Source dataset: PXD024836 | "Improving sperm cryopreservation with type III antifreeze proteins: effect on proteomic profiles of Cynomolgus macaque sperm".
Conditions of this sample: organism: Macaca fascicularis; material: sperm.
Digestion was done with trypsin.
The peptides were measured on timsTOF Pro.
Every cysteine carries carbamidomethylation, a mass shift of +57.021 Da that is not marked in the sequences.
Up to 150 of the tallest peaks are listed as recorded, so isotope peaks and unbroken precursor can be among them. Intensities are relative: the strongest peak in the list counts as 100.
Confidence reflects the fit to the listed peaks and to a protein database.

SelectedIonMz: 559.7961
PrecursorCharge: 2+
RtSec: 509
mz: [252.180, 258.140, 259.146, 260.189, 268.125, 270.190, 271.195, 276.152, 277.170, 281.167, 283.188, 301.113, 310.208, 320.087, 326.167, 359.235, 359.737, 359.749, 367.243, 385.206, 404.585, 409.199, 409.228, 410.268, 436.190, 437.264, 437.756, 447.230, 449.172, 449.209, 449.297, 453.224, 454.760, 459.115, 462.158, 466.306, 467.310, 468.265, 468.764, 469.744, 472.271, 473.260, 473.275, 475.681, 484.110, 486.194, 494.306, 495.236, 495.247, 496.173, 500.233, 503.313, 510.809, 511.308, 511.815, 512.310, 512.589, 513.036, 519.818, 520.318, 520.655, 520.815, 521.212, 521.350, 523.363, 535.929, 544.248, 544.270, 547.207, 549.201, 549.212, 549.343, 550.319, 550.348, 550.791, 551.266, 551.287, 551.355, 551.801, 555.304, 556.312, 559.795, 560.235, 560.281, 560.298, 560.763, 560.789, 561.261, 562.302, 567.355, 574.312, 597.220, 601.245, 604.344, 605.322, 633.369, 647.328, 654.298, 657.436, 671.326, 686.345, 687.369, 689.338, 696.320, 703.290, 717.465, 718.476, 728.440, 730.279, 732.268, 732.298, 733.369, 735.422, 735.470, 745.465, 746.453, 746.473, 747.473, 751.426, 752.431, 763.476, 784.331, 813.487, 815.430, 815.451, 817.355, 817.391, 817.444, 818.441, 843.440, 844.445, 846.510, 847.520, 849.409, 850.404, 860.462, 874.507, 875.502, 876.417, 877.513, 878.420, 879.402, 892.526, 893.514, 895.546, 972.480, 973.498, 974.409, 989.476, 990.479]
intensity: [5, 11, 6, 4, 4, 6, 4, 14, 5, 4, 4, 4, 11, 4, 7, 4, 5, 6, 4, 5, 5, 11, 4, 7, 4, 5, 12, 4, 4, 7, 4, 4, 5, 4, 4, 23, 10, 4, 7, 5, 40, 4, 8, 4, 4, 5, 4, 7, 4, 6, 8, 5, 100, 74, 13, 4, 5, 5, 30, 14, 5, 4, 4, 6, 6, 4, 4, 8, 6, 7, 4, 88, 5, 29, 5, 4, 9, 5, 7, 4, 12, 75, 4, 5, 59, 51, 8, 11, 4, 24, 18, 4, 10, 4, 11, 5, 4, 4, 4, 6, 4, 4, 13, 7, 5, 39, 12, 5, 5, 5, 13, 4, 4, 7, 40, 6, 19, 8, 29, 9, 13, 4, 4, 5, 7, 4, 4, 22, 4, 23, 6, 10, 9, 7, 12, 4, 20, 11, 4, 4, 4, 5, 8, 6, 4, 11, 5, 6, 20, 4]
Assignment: IRPVT[Phospho]PVEK (98%)
Mods: phosphorylation on T5
Chemical formula: C47H84N13O16P
Mass error: -10.7 ppm
Explained intensity: 47%
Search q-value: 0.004
Matched peaks: 276.152 -> y2 | 472.271 -> y4 | 849.409 -> y7 | 270.190 -> b2 | 367.243 -> b3 | 466.306 -> b4 | 647.328 -> b5 | 843.440 -> b7 | 972.480 -> b8 | 258.140 -> y2-H2O | 555.304 -> y5-H3PO4 | 751.426 -> y7-H3PO4 | 252.180 -> b2-H2O | 549.343 -> b5-H3PO4 | 745.465 -> b7-H3PO4 | 874.507 -> b8-H3PO4 | 437.756 -> b8-H3PO4++ | 510.809 -> prec-H3PO4++ | 550.791 -> prec-H2O++ | 551.287 -> prec-NH3++ | 559.795 -> prec++ | 326.167 -> internal PVE | 467.310 -> b4 isotope | 473.275 -> y4 isotope | 511.308 -> prec-H3PO4++ isotope | 550.348 -> b5-H3PO4 isotope | 560.298 -> prec++ isotope | 746.473 -> b7-H3PO4 isotope | 747.473 -> b7-H3PO4 2nd isotope | 752.431 -> y7-H3PO4 isotope | 844.445 -> b7 isotope